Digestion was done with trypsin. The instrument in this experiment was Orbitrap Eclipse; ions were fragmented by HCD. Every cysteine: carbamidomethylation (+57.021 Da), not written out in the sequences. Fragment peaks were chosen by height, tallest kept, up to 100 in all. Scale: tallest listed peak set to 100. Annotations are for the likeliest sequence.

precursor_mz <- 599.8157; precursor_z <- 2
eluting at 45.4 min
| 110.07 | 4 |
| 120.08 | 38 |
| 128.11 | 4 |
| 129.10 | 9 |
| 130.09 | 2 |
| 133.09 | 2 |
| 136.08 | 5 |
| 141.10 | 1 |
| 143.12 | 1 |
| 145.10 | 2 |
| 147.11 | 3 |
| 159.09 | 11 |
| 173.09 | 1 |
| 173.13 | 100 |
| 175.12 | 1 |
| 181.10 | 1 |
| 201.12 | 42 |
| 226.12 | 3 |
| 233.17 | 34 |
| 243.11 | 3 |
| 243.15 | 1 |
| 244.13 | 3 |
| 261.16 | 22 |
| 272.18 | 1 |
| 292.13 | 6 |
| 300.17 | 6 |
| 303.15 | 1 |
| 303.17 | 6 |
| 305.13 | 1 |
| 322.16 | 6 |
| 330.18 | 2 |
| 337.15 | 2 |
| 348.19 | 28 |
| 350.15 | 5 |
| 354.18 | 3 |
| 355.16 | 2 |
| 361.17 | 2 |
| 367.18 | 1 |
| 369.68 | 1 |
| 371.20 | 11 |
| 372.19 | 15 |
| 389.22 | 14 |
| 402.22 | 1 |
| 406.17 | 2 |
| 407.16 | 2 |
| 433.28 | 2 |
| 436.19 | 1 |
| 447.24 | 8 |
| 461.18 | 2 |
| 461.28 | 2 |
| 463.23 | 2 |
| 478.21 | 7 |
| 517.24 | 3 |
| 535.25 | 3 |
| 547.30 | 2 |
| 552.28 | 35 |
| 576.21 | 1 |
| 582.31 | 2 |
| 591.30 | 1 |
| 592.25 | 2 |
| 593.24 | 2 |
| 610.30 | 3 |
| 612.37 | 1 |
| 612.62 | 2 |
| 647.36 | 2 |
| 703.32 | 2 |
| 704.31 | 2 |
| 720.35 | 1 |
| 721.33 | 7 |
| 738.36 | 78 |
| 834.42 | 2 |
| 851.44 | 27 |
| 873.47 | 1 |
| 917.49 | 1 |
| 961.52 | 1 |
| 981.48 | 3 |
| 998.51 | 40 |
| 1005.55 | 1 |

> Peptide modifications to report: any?
None.

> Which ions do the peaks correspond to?
147.11 y1 +K; 261.16 y2 +N; 389.22 y3 +Q; 552.28 y4 +Y; 738.36 y5 +W; 369.68 y5(2+); 851.44 y6 +I; 998.51 y7 +F; 201.12 b2 +SI; 348.19 b3 +F; 461.28 b4 +I; 647.36 b5 +W; 129.10 y1-18; 130.09 y1-17; 243.15 y2-18; 244.13 y2-17; 371.20 y3-18; 372.19 y3-17; 535.25 y4-17; 721.33 y5-17; 361.17 y5-17(2+); 834.42 y6-17; 981.48 y7-17; 330.18 b3-18; 173.13 a2; 433.28 a4; 243.11 int(QN); 272.18 int(IW-28); 292.13 int(YQ); 300.17 int(IW); 322.16 int(WY-28); 350.15 int(WY); 406.17 int(YQN); 447.24 int(FIW); 463.23 int(IWY); 478.21 int(WYQ); 591.30 int(IWYQ); 592.25 int(WYQN); 610.30 int(FIWY); 120.08 immonium F; 136.08 immonium Y; 159.09 immonium W

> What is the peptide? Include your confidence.
SIFIWYQNK
Probability correct: 0.99

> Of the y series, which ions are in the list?
y1, y2, y3, y4, y5, y6 and y7.

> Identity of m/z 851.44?
m/z 851.44 is due to y6, that is, the last 6 residues (IWYQNK), charge 1+.

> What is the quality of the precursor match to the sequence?
The expected m/z is 599.8164, making the error -1.2 ppm.